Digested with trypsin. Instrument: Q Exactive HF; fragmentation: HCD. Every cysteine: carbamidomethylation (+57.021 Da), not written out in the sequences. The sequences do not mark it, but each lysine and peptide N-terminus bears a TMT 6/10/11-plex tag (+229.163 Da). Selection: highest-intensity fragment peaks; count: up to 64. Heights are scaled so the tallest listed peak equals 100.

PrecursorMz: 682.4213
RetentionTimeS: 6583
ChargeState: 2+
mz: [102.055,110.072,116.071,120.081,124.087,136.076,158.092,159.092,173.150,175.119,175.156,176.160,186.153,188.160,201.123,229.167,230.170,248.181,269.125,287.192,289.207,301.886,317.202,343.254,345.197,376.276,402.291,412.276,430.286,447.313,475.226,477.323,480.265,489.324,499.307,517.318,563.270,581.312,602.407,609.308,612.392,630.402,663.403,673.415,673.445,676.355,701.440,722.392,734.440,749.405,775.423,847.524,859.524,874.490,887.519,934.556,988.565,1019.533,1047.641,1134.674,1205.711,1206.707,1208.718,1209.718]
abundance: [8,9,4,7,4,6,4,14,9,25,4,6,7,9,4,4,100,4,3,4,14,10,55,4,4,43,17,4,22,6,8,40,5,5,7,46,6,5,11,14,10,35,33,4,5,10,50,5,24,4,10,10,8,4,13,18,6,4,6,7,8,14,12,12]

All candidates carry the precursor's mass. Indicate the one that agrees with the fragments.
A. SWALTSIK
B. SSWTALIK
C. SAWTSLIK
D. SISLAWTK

The answer is D.

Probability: 99%
Peak labels: 376.276 y1, 477.323 y2, 663.403 y3, 734.440 y4, 847.524 y5, 934.556 y6, 1047.641 y7, 317.202 b1, 430.286 b2, 517.318 b3, 630.402 b4, 701.440 b5, 887.519 b6, 988.565 b7, 412.276 b2-H2O, 499.307 b3-H2O, 612.392 b4-H2O, 289.207 a1, 402.291 a2, 489.324 a3, 602.407 a4, 673.445 a5, 859.524 a6, 673.415 precursor-H2O(2+), 201.123 int(IS), 159.092 imm W, 230.170 cleaved tag